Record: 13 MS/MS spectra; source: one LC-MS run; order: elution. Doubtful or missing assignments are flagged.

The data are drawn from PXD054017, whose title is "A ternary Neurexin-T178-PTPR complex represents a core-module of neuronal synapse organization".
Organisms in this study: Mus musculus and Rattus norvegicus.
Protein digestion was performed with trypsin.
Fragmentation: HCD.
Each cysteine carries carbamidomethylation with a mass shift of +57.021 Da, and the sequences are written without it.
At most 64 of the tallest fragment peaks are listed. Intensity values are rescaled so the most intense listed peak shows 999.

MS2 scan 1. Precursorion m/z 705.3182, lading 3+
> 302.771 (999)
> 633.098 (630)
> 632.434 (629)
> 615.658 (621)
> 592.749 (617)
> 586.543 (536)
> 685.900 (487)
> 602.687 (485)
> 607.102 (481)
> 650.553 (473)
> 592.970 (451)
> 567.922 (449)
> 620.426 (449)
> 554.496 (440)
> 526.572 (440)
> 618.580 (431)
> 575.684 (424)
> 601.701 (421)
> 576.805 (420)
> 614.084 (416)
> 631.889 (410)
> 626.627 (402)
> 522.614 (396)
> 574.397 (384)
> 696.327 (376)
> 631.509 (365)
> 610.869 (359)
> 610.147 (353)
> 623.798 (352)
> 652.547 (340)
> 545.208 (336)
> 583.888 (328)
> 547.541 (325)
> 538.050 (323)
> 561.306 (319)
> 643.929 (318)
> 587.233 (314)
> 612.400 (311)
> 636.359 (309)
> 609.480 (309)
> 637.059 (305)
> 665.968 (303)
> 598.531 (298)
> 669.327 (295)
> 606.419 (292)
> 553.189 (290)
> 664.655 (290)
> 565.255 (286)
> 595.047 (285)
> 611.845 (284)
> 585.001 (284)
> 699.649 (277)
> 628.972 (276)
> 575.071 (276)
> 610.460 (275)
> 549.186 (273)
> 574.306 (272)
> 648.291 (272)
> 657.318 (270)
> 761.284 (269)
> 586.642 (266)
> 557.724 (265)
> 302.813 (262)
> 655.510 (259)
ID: no peptide assigned

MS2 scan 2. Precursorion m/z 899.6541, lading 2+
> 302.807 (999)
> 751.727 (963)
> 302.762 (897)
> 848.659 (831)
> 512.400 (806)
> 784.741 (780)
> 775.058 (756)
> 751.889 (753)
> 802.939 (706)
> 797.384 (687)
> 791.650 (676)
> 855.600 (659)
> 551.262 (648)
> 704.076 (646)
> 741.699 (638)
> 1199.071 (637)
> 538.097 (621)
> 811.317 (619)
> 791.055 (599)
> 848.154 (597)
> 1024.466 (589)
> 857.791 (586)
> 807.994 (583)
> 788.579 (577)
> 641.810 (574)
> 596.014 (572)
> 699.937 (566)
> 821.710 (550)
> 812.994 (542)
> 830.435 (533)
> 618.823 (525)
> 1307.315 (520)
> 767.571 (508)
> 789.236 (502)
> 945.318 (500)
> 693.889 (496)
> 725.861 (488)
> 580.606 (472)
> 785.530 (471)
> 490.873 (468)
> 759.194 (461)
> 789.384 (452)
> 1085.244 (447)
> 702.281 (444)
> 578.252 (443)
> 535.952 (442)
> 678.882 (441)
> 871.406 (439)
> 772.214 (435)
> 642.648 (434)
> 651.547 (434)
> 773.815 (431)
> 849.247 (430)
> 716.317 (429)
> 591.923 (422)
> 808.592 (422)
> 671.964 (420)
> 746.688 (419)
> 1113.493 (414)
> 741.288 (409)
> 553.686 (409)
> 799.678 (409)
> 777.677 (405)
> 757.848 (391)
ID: unknown

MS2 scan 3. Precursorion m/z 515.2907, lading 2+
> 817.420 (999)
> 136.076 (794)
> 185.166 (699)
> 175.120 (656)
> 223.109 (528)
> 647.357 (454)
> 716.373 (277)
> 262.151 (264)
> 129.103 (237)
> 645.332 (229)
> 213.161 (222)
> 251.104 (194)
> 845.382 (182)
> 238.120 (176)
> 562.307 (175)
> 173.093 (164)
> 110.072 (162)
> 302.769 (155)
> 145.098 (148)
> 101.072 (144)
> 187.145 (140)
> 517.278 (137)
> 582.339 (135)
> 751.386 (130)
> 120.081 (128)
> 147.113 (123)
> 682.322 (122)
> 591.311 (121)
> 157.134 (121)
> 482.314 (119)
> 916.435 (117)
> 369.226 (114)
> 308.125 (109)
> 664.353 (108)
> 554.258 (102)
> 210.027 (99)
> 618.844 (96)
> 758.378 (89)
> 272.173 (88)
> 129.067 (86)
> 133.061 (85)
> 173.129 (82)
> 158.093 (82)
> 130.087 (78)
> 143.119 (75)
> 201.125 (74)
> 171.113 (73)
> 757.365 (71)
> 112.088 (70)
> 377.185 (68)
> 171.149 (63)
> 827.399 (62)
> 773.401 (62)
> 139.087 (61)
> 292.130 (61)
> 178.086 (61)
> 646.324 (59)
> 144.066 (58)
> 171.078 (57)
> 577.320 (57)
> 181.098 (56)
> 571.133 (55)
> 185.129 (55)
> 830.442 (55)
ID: LVTAQNLDR [probable]
Fragment assignments:
> 817.420 (999) "y7"
> 136.076 (794) "none"
> 185.166 (699) "a2"
> 175.120 (656) "y1"
> 223.109 (528) "none"
> 647.357 (454) "none"
> 716.373 (277) "y6"
> 262.151 (264) "none"
> 129.103 (237) "none"
> 645.332 (229) "y5"
> 213.161 (222) "b2"
> 251.104 (194) "none"
> 845.382 (182) "none"
> 238.120 (176) "none"
> 562.307 (175) "none"
> 173.093 (164) "none"
> 110.072 (162) "none"
> 302.769 (155) "none"
> 145.098 (148) "none"
> 101.072 (144) "Q immonium"
> 187.145 (140) "none"
> 517.278 (137) "y4"
> 582.339 (135) "none"
> 751.386 (130) "none"
> 120.081 (128) "none"
> 147.113 (123) "none"
> 682.322 (122) "none"
> 591.311 (121) "none"
> 157.134 (121) "none"
> 482.314 (119) "none"
> 916.435 (117) "none"
> 369.226 (114) "none"
> 308.125 (109) "none"
> 664.353 (108) "none"
> 554.258 (102) "none"
> 210.027 (99) "none"
> 618.844 (96) "none"
> 758.378 (89) "none"
> 272.173 (88) "none"
> 129.067 (86) "none"
> 133.061 (85) "none"
> 173.129 (82) "none"
> 158.093 (82) "y1-NH3"
> 130.087 (78) "none"
> 143.119 (75) "none"
> 201.125 (74) "none"
> 171.113 (73) "none"
> 757.365 (71) "none"
> 112.088 (70) "R-NH3 immonium"
> 377.185 (68) "none"
> 171.149 (63) "none"
> 827.399 (62) "none"
> 773.401 (62) "none"
> 139.087 (61) "none"
> 292.130 (61) "none"
> 178.086 (61) "none"
> 646.324 (59) "none"
> 144.066 (58) "none"
> 171.078 (57) "none"
> 577.320 (57) "none"
> 181.098 (56) "none"
> 571.133 (55) "none"
> 185.129 (55) "none"
> 830.442 (55) "none"

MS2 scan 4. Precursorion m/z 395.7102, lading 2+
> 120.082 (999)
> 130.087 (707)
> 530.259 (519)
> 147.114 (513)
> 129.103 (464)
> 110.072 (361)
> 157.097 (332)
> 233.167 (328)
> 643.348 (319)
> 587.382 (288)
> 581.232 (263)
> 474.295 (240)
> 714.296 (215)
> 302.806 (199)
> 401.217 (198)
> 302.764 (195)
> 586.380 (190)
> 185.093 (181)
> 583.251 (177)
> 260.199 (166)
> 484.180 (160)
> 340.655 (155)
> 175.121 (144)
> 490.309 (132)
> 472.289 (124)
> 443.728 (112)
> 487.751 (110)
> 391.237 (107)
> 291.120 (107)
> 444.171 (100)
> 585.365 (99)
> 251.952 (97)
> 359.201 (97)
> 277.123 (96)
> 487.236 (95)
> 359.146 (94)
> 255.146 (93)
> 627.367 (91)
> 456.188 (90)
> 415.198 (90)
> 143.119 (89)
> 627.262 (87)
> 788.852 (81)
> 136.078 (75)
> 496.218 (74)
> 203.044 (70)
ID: not identified

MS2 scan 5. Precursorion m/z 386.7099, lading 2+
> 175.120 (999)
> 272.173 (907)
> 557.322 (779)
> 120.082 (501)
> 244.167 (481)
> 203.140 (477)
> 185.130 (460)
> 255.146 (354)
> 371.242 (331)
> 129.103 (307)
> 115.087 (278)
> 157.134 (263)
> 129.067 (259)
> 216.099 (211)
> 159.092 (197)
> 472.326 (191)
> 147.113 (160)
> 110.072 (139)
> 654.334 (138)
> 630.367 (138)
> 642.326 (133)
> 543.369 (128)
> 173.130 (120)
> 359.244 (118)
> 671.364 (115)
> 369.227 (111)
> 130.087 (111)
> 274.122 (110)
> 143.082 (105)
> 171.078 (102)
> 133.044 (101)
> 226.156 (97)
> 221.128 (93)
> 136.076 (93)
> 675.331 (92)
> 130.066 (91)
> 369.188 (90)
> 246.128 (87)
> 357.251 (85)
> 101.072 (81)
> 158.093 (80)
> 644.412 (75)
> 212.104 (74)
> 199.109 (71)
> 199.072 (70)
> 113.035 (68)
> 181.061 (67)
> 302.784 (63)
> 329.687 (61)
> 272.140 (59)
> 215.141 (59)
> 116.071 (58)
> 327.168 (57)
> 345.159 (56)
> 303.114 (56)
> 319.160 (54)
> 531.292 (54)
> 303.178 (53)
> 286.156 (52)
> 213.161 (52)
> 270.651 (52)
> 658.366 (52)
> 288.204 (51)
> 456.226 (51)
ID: unknown

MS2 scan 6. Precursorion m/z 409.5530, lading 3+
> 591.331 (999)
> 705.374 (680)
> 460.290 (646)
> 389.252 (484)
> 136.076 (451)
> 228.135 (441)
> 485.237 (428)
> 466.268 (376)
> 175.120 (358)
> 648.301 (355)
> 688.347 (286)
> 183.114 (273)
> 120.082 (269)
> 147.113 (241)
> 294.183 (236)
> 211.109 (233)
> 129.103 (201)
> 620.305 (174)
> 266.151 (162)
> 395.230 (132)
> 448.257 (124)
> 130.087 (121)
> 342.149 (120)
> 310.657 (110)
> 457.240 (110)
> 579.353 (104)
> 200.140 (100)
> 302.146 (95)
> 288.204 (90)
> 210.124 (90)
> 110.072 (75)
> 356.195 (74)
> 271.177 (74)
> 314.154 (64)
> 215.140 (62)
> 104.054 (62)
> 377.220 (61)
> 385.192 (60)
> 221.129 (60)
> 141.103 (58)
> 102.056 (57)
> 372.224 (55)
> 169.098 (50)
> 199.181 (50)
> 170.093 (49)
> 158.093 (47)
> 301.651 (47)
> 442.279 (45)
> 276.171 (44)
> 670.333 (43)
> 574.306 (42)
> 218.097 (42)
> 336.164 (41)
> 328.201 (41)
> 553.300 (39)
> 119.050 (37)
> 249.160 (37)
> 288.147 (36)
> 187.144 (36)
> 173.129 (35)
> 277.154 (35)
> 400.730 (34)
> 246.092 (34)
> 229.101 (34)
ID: not identified

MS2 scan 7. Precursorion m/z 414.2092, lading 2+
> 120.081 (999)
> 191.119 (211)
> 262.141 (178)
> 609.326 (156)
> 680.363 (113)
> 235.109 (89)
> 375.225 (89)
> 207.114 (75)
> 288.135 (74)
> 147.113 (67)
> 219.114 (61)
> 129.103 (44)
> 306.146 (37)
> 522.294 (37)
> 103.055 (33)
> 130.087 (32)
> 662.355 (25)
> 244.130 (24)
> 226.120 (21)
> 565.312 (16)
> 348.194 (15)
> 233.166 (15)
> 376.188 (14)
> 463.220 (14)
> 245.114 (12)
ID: unidentified

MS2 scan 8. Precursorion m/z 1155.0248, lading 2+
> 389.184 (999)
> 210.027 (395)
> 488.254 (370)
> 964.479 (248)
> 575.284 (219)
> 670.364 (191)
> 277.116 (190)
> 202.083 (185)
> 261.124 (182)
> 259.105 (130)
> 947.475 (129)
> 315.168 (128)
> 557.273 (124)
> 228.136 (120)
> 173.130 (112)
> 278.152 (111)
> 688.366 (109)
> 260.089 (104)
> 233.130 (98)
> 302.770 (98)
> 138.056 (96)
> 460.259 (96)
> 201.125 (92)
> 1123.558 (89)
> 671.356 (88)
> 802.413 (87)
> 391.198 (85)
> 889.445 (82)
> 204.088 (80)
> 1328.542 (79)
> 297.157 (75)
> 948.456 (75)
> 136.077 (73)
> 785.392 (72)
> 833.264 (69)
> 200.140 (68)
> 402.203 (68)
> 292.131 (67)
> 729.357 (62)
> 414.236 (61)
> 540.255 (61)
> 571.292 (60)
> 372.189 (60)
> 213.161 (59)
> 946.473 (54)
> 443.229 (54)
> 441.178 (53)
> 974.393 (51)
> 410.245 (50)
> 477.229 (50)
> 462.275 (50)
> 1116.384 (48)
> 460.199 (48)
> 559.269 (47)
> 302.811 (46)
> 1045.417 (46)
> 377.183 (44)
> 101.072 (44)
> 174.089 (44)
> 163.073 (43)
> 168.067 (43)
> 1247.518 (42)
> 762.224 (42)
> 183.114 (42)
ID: no reliable match

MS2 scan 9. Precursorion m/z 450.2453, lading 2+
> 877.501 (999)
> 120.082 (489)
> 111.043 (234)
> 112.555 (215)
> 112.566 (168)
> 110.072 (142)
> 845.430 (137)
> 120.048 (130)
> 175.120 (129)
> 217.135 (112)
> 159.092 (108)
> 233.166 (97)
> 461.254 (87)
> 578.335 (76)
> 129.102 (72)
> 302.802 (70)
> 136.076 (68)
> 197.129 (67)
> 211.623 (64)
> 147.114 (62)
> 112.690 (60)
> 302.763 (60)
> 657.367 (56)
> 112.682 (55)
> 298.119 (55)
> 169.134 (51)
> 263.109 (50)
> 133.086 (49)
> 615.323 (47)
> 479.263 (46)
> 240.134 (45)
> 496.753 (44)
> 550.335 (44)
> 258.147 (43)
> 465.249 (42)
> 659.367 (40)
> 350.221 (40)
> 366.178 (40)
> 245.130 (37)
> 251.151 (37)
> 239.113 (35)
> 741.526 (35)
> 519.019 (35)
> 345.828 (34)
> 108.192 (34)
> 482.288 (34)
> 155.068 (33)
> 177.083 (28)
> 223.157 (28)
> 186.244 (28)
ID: LHVEVM[Oxidation]R [possible]
Fragment assignments:
> 877.501 (999) "none"
> 120.082 (489) "none"
> 111.043 (234) "none"
> 112.555 (215) "none"
> 112.566 (168) "none"
> 110.072 (142) "H immonium"
> 845.430 (137) "none"
> 120.048 (130) "none"
> 175.120 (129) "y1"
> 217.135 (112) "none"
> 159.092 (108) "none"
> 233.166 (97) "none"
> 461.254 (87) "b4-H2O"
> 578.335 (76) "b5"
> 129.102 (72) "none"
> 302.802 (70) "none"
> 136.076 (68) "none"
> 197.129 (67) "none"
> 211.623 (64) "none"
> 147.114 (62) "none"
> 112.690 (60) "none"
> 302.763 (60) "none"
> 657.367 (56) "none"
> 112.682 (55) "none"
> 298.119 (55) "none"
> 169.134 (51) "none"
> 263.109 (50) "none"
> 133.086 (49) "none"
> 615.323 (47) "none"
> 479.263 (46) "b4"
> 240.134 (45) "b4 2+"
> 496.753 (44) "none"
> 550.335 (44) "a5"
> 258.147 (43) "none"
> 465.249 (42) "none"
> 659.367 (40) "none"
> 350.221 (40) "b3"
> 366.178 (40) "none"
> 245.130 (37) "none"
> 251.151 (37) "b2"
> 239.113 (35) "none"
> 741.526 (35) "none"
> 519.019 (35) "none"
> 345.828 (34) "none"
> 108.192 (34) "none"
> 482.288 (34) "none"
> 155.068 (33) "none"
> 177.083 (28) "none"
> 223.157 (28) "a2"
> 186.244 (28) "none"

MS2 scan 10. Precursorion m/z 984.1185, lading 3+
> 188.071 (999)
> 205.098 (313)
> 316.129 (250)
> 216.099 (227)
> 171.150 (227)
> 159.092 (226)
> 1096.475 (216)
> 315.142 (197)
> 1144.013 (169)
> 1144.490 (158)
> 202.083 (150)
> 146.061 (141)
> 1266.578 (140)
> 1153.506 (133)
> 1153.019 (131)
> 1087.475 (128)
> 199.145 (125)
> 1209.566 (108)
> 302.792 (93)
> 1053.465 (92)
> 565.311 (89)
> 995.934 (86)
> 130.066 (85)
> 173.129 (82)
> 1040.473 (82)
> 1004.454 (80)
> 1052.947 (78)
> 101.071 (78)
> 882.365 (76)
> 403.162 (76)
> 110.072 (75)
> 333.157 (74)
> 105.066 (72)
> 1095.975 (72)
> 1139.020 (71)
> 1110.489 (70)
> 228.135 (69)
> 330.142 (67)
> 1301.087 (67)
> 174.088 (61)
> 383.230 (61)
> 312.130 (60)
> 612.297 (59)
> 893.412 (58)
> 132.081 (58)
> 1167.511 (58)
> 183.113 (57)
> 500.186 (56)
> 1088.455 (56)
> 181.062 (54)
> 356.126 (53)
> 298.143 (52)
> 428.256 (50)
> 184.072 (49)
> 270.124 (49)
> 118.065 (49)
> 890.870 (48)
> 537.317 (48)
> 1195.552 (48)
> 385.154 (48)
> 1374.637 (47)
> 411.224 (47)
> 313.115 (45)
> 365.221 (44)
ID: none found

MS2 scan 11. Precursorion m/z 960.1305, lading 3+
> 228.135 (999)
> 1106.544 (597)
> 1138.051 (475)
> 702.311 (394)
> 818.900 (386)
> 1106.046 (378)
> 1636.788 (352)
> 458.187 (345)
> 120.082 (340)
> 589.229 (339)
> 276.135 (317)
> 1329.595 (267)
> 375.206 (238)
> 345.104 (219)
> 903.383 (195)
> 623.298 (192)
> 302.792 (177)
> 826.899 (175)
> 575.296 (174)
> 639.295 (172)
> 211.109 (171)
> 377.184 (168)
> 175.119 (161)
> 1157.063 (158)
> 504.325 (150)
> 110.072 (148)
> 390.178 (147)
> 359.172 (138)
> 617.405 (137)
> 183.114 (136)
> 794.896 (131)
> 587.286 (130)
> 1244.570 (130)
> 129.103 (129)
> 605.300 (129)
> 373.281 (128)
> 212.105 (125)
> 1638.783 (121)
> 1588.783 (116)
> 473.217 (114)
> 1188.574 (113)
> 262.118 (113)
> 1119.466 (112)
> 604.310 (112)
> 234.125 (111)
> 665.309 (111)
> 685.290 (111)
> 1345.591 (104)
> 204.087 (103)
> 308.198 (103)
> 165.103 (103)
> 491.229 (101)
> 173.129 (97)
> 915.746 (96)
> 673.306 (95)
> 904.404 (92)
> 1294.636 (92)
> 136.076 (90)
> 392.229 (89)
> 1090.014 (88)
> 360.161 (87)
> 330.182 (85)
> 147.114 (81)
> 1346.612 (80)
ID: INFQTPGM[Oxidation]LSHPPIPITDMAEHMER [probable]
Fragment assignments:
> 228.135 (999) "b2"
> 1106.544 (597) "y20-CH4SO 2+ iso1"
> 1138.051 (475) "y20 2+"
> 702.311 (394) "none"
> 818.900 (386) "y14 2+"
> 1106.046 (378) "y20-CH4SO 2+"
> 1636.788 (352) "y14"
> 458.187 (345) "none"
> 120.082 (340) "F immonium"
> 589.229 (339) "none"
> 276.135 (317) "none"
> 1329.595 (267) "y11"
> 375.206 (238) "b3"
> 345.104 (219) "none"
> 903.383 (195) "y7"
> 623.298 (192) "none"
> 302.792 (177) "none"
> 826.899 (175) "none"
> 575.296 (174) "none"
> 639.295 (172) "PGM[Oxidation]LSH internal"
> 211.109 (171) "b2-NH3"
> 377.184 (168) "FQT internal"
> 175.119 (161) "y1"
> 1157.063 (158) "none"
> 504.325 (150) "none"
> 110.072 (148) "H immonium"
> 390.178 (147) "NFQ internal"
> 359.172 (138) "FQT-H2O internal"
> 617.405 (137) "none"
> 183.114 (136) "none"
> 794.896 (131) "none"
> 587.286 (130) "b5-NH3"
> 1244.570 (130) "none"
> 129.103 (129) "none"
> 605.300 (129) "none"
> 373.281 (128) "none"
> 212.105 (125) "none"
> 1638.783 (121) "none"
> 1588.783 (116) "none"
> 473.217 (114) "none"
> 1188.574 (113) "y21 2+"
> 262.118 (113) "none"
> 1119.466 (112) "y9"
> 604.310 (112) "b5"
> 234.125 (111) "none"
> 665.309 (111) "y11 2+"
> 685.290 (111) "none"
> 1345.591 (104) "none"
> 204.087 (103) "none"
> 308.198 (103) "PPI internal"
> 165.103 (103) "none"
> 491.229 (101) "NFQT internal"
> 173.129 (97) "none"
> 915.746 (96) "none"
> 673.306 (95) "none"
> 904.404 (92) "none"
> 1294.636 (92) "none"
> 136.076 (90) "none"
> 392.229 (89) "none"
> 1090.014 (88) "none"
> 360.161 (87) "none"
> 330.182 (85) "none"
> 147.114 (81) "none"
> 1346.612 (80) "none"

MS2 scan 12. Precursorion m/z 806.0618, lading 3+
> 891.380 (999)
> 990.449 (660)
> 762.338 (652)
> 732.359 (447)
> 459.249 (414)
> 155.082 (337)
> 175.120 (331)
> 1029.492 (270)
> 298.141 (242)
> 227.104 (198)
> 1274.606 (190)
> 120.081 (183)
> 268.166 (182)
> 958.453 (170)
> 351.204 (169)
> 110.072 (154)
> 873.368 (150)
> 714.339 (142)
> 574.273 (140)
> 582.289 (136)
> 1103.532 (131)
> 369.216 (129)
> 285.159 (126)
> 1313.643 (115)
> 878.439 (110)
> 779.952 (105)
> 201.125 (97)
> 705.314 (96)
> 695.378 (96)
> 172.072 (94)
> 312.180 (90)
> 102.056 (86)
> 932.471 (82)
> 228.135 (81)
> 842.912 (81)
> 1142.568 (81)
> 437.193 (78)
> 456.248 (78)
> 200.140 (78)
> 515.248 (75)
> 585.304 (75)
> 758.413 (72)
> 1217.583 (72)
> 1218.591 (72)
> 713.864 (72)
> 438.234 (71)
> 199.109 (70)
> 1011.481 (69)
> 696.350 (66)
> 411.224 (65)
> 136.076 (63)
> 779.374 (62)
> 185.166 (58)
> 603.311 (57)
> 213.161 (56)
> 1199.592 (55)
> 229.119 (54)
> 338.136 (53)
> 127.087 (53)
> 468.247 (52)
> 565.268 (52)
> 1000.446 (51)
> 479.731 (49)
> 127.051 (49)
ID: unassigned

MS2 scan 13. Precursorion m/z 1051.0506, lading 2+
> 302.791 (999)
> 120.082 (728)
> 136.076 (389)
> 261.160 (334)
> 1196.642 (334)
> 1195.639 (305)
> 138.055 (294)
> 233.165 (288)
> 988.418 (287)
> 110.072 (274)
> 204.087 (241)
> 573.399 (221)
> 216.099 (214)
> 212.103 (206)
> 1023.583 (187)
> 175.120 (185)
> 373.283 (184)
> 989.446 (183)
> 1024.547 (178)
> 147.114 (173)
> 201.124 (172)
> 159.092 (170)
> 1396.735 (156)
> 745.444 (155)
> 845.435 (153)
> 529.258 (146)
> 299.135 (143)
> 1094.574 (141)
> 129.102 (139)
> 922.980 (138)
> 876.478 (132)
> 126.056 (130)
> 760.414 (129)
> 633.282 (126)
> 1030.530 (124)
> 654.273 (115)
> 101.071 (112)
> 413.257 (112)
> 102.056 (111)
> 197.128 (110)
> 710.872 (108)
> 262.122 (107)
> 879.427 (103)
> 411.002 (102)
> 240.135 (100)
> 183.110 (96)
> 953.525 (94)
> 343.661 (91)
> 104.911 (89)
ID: FLSQTESITAFMGDTVLLK [probable]
Fragment assignments:
> 302.791 (999) "none"
> 120.082 (728) "F immonium"
> 136.076 (389) "none"
> 261.160 (334) "b2"
> 1196.642 (334) "y11 iso1"
> 1195.639 (305) "y11"
> 138.055 (294) "none"
> 233.165 (288) "a2"
> 988.418 (287) "none"
> 110.072 (274) "none"
> 204.087 (241) "none"
> 573.399 (221) "y5"
> 216.099 (214) "none"
> 212.103 (206) "none"
> 1023.583 (187) "none"
> 175.120 (185) "none"
> 373.283 (184) "y3"
> 989.446 (183) "none"
> 1024.547 (178) "none"
> 147.114 (173) "y1"
> 201.124 (172) "none"
> 159.092 (170) "none"
> 1396.735 (156) "none"
> 745.444 (155) "y7"
> 845.435 (153) "none"
> 529.258 (146) "none"
> 299.135 (143) "none"
> 1094.574 (141) "y10"
> 129.102 (139) "y1-H2O"
> 922.980 (138) "none"
> 876.478 (132) "y8"
> 126.056 (130) "none"
> 760.414 (129) "none"
> 633.282 (126) "none"
> 1030.530 (124) "none"
> 654.273 (115) "none"
> 101.071 (112) "Q immonium"
> 413.257 (112) "none"
> 102.056 (111) "E immonium"
> 197.128 (110) "none"
> 710.872 (108) "none"
> 262.122 (107) "none"
> 879.427 (103) "none"
> 411.002 (102) "none"
> 240.135 (100) "none"
> 183.110 (96) "none"
> 953.525 (94) "none"
> 343.661 (91) "none"
> 104.911 (89) "none"